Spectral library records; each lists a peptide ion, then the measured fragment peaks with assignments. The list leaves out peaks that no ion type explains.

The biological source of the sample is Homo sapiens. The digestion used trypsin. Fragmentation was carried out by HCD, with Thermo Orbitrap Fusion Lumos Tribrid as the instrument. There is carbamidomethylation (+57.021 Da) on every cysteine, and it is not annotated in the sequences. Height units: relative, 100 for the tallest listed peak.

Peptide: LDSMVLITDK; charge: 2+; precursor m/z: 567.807
84.081 8 Imm-K-NH3
86.096 100 Imm-L/I
88.039 8 Imm-D
129.102 12 y1-H2O
147.113 12 y1
201.122 21 a2
219.080 15 internal SM
229.118 27 b2
316.146 11 b3
318.146 24 internal SMV
363.187 35 y3
431.234 11 internal SMVL
433.174 11 internal DSMV
476.269 23 y4
589.351 25 y5
688.422 17 y6
Estimated confidence: 99%